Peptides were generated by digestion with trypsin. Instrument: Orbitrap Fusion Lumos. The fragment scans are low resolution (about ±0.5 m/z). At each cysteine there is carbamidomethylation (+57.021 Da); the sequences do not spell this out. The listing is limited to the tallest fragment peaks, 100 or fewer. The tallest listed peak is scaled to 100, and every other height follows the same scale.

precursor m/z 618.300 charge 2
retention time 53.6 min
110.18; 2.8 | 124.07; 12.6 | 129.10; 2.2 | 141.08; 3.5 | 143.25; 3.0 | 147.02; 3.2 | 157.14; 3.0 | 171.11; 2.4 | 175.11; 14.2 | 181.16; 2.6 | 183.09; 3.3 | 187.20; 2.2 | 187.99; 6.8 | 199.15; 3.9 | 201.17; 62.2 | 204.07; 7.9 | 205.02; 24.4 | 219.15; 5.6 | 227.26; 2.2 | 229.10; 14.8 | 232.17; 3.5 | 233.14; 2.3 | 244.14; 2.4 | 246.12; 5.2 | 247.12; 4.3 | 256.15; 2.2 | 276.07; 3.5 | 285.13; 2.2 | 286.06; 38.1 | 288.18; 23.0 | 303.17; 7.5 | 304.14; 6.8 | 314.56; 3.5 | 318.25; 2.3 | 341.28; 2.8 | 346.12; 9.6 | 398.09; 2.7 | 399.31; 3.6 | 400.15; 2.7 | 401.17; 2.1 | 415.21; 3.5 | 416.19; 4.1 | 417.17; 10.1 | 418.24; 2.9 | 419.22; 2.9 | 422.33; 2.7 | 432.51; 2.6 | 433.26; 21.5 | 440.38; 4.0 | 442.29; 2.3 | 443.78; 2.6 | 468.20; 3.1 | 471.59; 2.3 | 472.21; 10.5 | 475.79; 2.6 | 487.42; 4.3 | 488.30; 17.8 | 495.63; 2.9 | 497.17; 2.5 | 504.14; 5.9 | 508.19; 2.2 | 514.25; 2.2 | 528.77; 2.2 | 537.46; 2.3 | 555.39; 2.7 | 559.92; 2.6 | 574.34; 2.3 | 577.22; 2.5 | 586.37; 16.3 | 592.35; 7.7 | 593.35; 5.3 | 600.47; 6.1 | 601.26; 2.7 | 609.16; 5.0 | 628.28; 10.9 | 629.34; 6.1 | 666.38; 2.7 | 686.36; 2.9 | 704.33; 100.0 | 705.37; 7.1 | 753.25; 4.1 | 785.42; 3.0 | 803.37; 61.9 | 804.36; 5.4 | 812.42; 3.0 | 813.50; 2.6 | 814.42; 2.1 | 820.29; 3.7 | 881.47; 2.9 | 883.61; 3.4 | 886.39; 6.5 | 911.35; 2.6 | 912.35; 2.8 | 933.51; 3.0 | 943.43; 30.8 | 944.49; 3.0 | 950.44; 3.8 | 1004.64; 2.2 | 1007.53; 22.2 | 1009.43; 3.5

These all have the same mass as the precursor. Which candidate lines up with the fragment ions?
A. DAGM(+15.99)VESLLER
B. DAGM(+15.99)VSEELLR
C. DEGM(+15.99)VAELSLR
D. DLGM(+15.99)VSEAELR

Candidate D. Matched b and y fragment ions: 6 for A, 7 for B, 4 for C and 13 for D.

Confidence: near certain, 99%
What each peak is: 175.11 [y1], 288.18 [y2], 417.17 [y3], 488.30 [y4], 704.33 [y6], 803.37 [y7], 950.44 [y8], 1007.53 [y9], 229.10 [b2], 286.06 [b3], 433.26 [b4], 157.14 [y1-H2O], 686.36 [y6-H2O], 785.42 [y7-H2O], 415.21 [b4-H2O], 514.25 [b5-H2O], 201.17 [a2], 418.24 [y3 13C], 705.37 [y6 13C], 804.36 [y7 13C]